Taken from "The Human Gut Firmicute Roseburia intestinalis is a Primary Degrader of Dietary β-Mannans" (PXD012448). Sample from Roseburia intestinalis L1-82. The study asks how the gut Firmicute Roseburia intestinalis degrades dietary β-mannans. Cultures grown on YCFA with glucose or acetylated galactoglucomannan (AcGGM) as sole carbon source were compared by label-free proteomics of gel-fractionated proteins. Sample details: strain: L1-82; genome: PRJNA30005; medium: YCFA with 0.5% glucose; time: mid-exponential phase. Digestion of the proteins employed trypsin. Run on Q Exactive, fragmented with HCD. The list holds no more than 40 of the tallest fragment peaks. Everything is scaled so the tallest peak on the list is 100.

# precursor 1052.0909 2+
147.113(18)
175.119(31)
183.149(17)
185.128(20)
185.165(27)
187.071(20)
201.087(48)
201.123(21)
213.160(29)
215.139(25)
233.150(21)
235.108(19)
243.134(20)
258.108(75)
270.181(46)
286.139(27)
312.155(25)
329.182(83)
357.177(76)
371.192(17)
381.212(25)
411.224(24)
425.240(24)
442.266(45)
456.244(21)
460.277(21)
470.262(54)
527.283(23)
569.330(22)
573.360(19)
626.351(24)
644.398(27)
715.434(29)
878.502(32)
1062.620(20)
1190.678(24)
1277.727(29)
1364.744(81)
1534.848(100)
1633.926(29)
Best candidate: AEGVLVGISSGAALYAAIELAK
Probability: 99%
Other candidates: none close
Modifications: none
Theoretical neutral mass: 2102.1623 Da
Precursor mass error: +2.3 ppm
Source protein: cysteine synthase (cysK, C7GAZ8)
Residues: 261-282
Observed mass: 2102.167 Da
Residues the ladder does not order: A1-E2, G11-A12, A13-L14, E19-A21
Marked peaks: 147.113 (y1+), 185.128 (int. AL), 185.165 (int. VL-CO), 187.071 (int. EG), 201.087 (b2+), 201.123 (y2-NH3+), 213.160 (int. VL), 215.139 (int. IE-CO), 235.108 (int. YA), 243.134 (int. IE), 258.108 (b3+), 270.181 (int. GVL), 286.139 (int. EGV), 329.182 (a4+), 357.177 (b4+), 442.266 (y4-H2O+), 460.277 (y4+), 470.262 (b5+), 569.330 (b6+), 573.360 (y5+), 626.351 (b7+), 644.398 (y6+), 715.434 (y7+), 878.502 (y8+), 1062.620 (y10+), 1190.678 (y12+), 1364.744 (y14+), 1534.848 (y16+), 1633.926 (y17+)